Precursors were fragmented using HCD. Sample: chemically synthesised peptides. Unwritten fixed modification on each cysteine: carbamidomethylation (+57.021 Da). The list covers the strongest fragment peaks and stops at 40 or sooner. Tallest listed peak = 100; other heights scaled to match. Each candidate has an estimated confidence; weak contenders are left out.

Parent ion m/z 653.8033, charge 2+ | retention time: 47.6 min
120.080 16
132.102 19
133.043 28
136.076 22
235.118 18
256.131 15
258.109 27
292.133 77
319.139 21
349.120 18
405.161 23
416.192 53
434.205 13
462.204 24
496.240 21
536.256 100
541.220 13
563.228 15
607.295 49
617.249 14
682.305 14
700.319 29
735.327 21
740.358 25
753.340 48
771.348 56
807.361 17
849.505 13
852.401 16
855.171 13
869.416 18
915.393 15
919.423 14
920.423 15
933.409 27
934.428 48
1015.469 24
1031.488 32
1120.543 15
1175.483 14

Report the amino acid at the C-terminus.
Leucine or isoleucine, written L/I.

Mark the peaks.
132.10,y1
292.13,y2
536.26,y4
607.30,y5
934.43,y8
1031.49,y9
700.32,b7
771.35,b8
1015.47,b10
1175.48,b11
258.11,b3-18
682.31,b7-18
753.34,b8-18
405.16,int(PFC)
496.24,int(PPTEA)
120.08,imm. F
133.04,imm. C(cam)

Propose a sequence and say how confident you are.
STSPPTEAPFCL
Confidence: 99%

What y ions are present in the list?
y1, y2, y4, y5, y8 and y9.

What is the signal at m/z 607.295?
Peak at m/z 607.295, assigned y5: the last 5 residues (APFCL), charge 1+.

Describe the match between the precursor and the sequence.
The theoretical m/z is 653.8028, which gives an error of +0.7 ppm.

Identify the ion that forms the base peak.
The m/z 536.256 peak is y4, meaning the last 4 residues (PFCL), charge 1+.